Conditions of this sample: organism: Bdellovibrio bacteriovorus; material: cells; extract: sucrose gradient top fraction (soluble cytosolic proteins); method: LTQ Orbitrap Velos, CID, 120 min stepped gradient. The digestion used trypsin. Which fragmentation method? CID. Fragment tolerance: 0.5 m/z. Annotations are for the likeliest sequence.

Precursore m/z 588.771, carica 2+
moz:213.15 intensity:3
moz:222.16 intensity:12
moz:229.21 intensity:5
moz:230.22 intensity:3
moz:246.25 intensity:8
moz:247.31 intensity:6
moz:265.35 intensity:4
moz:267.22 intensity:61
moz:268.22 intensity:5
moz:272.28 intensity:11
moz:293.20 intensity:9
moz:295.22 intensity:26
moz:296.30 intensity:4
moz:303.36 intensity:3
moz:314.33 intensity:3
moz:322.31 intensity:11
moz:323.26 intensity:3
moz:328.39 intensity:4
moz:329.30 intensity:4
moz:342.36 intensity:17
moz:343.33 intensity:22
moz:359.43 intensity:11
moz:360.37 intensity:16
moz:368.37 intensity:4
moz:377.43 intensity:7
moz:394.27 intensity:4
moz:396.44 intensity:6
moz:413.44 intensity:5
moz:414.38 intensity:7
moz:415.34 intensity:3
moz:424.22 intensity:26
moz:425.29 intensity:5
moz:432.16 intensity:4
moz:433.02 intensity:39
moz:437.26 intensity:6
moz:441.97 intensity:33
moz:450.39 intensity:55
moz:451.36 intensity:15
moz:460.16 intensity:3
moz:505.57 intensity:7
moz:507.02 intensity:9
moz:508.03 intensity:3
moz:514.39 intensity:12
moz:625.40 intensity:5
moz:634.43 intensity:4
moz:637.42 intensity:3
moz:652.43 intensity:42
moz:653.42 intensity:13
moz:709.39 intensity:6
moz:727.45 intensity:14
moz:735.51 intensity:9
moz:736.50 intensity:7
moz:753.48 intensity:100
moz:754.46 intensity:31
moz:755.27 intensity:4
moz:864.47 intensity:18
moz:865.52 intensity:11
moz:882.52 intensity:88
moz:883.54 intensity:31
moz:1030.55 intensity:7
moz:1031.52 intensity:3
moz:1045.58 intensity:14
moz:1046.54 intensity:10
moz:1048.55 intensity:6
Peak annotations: 303.36 -> y2 | 450.39 -> y3 | 652.43 -> y5 | 753.48 -> y6 | 377.43 -> y6++ | 882.52 -> y7 | 441.97 -> y7++ | 1045.58 -> y8 | 295.22 -> b2 | 424.22 -> b3 | 727.45 -> b6 | 1030.55 -> b8 | 634.43 -> y5-H2O | 735.51 -> y6-H2O | 864.47 -> y7-H2O | 514.39 -> y8-H2O++ | 709.39 -> b6-H2O | 267.22 -> a2 | 425.29 -> b3 isotope | 451.36 -> y3 isotope | 653.42 -> y5 isotope | 754.46 -> y6 isotope | 883.54 -> y7 isotope | 1031.52 -> b8 isotope | 1046.54 -> y8 isotope
Candidates:
* MYETSDFRK (high)
Theoretical neutral mass: 1175.5281 Da
Share of listed intensity explained: 68%
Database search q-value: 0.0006
Protein's organism: Bdellovibrio bacteriovorus
Neutral mass: 1175.527 Da
Stretches of unproven order: S5-D6